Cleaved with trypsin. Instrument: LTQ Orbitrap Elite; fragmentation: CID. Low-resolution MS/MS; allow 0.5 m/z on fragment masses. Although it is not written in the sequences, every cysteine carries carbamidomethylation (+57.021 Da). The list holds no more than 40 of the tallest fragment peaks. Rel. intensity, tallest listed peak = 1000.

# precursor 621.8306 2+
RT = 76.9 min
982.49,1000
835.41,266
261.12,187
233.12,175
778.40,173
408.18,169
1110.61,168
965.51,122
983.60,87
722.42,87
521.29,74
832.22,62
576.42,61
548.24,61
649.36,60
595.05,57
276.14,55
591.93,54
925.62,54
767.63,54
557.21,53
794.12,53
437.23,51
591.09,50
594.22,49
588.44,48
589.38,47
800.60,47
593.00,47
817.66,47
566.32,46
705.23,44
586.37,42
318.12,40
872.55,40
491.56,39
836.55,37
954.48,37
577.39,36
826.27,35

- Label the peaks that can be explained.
  y3 +FKN: 408.18
y4 +I: 521.29
y5 +Q: 649.36
y6 +E: 778.40
y8 +GF: 982.49
y9^2+ +L: 548.24
b3 +FLG: 318.12
b5 +FE: 594.22
b6 +Q: 722.42
b7 +I: 835.41
b9 +FK: 1110.61
b6-17: 705.23
a2: 233.12
a4: 437.23
a5: 566.32
a8: 954.48
y2 or b2: 261.12
b8-17 or y8-17: 965.51
b7 isotope: 836.55
y8 isotope: 983.60

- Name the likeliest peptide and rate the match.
  * FLGFEQIFKN (confidence 99%)

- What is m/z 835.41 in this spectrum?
  m/z 835.41 corresponds to b7, i.e. the first 7 residues (FLGFEQI), charge 1+.

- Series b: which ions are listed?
  b3, b5, b6, b7 and b9.

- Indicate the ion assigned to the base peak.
  The peak at m/z 982.49 is the ion y8, which here means the last 8 residues (GFEQIFKN), charge 1+.

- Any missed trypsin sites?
  missed=1; after K9.